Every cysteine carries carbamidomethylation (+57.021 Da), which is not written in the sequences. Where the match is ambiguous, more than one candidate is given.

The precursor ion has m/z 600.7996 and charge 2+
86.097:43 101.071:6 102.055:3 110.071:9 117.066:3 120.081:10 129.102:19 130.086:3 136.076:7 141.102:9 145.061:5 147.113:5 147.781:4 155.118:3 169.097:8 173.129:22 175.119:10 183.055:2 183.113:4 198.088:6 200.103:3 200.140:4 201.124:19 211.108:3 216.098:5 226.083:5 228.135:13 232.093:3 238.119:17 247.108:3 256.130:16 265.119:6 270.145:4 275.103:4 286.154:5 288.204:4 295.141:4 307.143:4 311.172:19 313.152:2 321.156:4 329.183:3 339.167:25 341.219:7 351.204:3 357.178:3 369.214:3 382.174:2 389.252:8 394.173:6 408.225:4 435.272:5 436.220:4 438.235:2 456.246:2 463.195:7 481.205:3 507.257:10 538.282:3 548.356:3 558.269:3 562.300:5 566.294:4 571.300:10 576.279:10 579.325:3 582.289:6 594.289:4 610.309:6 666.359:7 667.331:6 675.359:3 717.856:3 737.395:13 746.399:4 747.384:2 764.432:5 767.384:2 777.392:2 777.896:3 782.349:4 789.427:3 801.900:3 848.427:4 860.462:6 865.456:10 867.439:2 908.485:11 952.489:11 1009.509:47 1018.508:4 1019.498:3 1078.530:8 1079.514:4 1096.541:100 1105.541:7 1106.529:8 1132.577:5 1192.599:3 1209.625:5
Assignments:
147.11  y1 +K
389.25  y3 +NK
226.08  b2 +(-18.01)-EN
339.17  b3 +L
582.29  b5 +DK
129.10  y1-18
130.09  y1-17
321.16  b3-18
198.09  a2
311.17  a3
86.10  immonium L/I
102.06  immonium E
Assignment: (-18.01)-ENLDKDDNKK
Match probability: 0.99
Modified residues: cyclisation to pyroglutamate on the N-terminus
Elemental formula: C49H81N15O20
Precursor mass error: +5.3 ppm
Share of listed intensity explained: 19%
Cleavages seen: 5 of 9
Observed mass: 1199.585 Da

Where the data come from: Sample origin: Borreliella burgdorferi.